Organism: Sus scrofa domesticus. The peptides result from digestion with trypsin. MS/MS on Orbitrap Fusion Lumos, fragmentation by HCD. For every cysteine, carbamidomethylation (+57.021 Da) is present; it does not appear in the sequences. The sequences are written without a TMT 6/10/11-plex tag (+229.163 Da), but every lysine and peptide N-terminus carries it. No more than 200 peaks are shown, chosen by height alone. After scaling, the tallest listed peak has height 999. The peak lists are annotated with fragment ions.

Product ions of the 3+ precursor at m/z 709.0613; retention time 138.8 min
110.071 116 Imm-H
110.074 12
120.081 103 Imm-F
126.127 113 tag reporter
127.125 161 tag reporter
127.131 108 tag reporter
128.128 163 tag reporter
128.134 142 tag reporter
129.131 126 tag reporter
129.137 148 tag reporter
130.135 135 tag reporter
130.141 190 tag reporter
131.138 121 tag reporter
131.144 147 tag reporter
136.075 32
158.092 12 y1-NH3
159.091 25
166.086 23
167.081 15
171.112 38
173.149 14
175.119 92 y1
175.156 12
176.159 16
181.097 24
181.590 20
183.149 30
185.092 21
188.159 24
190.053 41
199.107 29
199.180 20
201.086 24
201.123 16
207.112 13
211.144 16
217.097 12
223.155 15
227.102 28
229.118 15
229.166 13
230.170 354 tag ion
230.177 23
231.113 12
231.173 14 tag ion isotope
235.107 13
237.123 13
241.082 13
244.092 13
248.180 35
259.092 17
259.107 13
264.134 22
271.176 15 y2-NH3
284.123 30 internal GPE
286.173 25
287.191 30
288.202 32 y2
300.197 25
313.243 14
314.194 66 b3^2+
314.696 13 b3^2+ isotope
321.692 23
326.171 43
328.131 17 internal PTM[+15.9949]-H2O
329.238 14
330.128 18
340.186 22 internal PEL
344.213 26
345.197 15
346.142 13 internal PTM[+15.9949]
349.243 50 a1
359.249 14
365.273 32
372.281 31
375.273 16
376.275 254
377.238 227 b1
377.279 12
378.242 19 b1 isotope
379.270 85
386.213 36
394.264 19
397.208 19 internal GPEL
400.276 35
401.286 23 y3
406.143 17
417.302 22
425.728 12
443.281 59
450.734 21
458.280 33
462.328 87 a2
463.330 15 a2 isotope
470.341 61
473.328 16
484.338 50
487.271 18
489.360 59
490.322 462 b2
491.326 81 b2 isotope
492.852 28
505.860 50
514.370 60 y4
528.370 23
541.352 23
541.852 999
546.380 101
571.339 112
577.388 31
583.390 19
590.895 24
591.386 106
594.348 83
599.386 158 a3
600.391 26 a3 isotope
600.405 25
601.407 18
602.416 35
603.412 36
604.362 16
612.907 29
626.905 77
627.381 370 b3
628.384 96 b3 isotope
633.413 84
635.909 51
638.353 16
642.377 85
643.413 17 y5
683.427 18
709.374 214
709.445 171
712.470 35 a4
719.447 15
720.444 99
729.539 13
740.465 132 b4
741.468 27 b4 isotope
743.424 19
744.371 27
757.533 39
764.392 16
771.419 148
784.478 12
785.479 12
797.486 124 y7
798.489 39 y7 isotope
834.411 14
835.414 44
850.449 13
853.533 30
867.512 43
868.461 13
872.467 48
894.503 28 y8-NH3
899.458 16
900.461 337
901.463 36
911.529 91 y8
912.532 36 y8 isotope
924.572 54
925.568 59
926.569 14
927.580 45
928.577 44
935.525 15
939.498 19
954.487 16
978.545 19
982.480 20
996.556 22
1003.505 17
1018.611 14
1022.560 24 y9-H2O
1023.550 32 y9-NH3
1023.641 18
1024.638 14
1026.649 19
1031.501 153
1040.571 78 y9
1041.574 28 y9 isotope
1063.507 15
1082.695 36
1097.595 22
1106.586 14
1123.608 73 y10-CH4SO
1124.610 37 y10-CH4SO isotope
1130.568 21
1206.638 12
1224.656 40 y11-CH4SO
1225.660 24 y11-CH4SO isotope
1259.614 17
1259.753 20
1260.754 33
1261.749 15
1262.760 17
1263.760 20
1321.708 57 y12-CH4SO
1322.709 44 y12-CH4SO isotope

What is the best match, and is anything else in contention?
{"FLHIPTM[+15.9949]ENGPELILR": "secure"}
Further peaks fit a co-eluting peptide: NVQAEEMVEFSSGLK [z=3] - y1 = 376.28; b2 = 443.28; y2 = 489.36; y3 = 546.38; b3 = 571.34; y4 = 633.41; b4 = 642.38; y5 = 720.44; b5 = 771.42; y6 = 867.51; b6 = 900.46; y7 = 996.56; b7 = 1031.50; b8 = 1130.57; b9 = 1259.61